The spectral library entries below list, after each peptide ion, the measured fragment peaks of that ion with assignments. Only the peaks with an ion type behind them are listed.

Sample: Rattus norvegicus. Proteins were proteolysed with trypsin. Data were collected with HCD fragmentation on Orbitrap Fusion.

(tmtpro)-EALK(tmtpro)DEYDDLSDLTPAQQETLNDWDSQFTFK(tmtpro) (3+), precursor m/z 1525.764
451.320[999] y1+
1002.006[888] b12++
844.436[731] b9++
699.436[694] y3+
583.356[570] b5++
598.388[549] y2+
297.156[513] int PAQ
846.503[475] y4+
787.425[338] b8++ iso1
434.257[304] b1+
305.214[302] tag ion
1061.595[289] y6+
1100.067[266] b14-H2O++
1059.052[265] b13++ iso1
505.293[218] b2+
900.978[197] b10++
1058.547[184] b13++
786.924[183] b8++
425.214[172] int PAQQ
655.304[159] int PAQQET
1165.706[158] b5+
1176.621[151] y7+
647.878[150] b6++
1050.679[130] b4+
993.002[111] b12-H2O++
944.496[108] b11++
590.385[90] a3+
258.108[81] int QE
Est. probability: 0.99